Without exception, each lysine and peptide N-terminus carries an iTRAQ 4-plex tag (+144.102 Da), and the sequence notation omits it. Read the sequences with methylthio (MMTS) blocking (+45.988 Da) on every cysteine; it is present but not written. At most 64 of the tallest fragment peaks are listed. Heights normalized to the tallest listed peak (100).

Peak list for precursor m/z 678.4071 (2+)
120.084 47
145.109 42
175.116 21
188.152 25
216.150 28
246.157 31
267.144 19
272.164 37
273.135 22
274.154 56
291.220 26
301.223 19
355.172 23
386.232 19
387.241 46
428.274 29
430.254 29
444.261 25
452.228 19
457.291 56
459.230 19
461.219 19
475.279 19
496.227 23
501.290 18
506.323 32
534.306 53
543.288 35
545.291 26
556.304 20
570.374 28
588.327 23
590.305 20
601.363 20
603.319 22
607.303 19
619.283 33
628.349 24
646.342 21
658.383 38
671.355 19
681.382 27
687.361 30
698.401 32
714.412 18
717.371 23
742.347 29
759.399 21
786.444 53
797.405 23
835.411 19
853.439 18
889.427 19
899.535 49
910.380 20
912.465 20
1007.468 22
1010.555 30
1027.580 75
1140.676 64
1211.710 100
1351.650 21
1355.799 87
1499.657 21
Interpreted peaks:
m/z 1027.580: y8+
m/z 1140.676: y9+
m/z 457.291: b3+
m/z 786.444: y6+
m/z 899.535: y7+
m/z 145.109: tag ion
m/z 658.383: y5+
m/z 1010.555: y8-NH3+
m/z 216.150: b1+
m/z 570.374: b4+
m/z 188.152: a1+
m/z 175.116: y1+
Proposed peptide: ALQIQLEQLR [almost certain, 99%]
Monoisotopic mass: 1354.8054 Da
Bond coverage: 6 of 9
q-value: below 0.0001
Protein: Serine--tRNA ligase (serS, B5EMC5)
Residues: 39-48
Species: Acidithiobacillus ferrooxidans
Order not fixed by the main ion series: L6-L9

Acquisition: Material from Acidithiobacillus ferrooxidans ATCC 53993 was analysed. Experimental condition: strain: ATCC 53993; material: cells; itraq mix: control (114), adapted to 100 mM CdSO4 (115), 60 min shock in 75 mM CdSO4 (116). The proteins had been digested by trypsin. Measurements were performed with TripleTOF 5600 as the instrument.